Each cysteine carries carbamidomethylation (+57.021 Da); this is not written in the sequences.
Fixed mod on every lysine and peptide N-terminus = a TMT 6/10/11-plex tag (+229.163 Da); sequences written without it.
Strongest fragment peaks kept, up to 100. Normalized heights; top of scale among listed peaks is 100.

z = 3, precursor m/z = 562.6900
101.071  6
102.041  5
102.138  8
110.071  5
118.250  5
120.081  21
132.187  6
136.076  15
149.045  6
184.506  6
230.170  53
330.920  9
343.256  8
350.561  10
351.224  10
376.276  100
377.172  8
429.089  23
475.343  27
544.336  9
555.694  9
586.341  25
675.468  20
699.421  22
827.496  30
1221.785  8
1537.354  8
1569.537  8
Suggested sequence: IQDLQLASLVK, confident
Elemental formula: C71[13C]8H138N16[15N]2O21; Mass error: -0.7 ppm; Matched intensity: 62%; Backbone bonds with an ion: 7 of 10; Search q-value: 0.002; Precursor neutral mass: 1685.048 Da; Order not shown by the fragments: Q2-D3, L6-A7, S8-L9
Ions assigned:
imm. Q 101.071
intact tag 230.170
b1 343.256
y1 376.276
y2 475.343
b3 586.341
y4 675.468
b4 699.421
b5 827.496

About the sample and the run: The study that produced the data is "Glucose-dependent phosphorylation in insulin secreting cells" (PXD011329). Sample origin: Rattus norvegicus. The study asks how glucose stimulation changes protein phosphorylation and kinase activity over time in insulin-secreting rat beta-cells. INS-1E cells were exposed to high glucose (16.7 mM) or kept at low glucose (2.5 mM) for 5, 30 and 60 min. Samples were TMT10plex-multiplexed, so each run holds several conditions, and both phospho-enriched and non-enriched fractions were analysed. Conditions of this sample: strain: INS-1E; material: cell lysate; medium: Krebs-Ringer bicarbonate HEPES buffer; multiplexed conditions: high glucose 16.7 mM and low glucose 2.5 mM at 5, 30 and 60 min. Proteins were proteolysed with trypsin. What were the spectra measured on? LTQ Orbitrap Elite.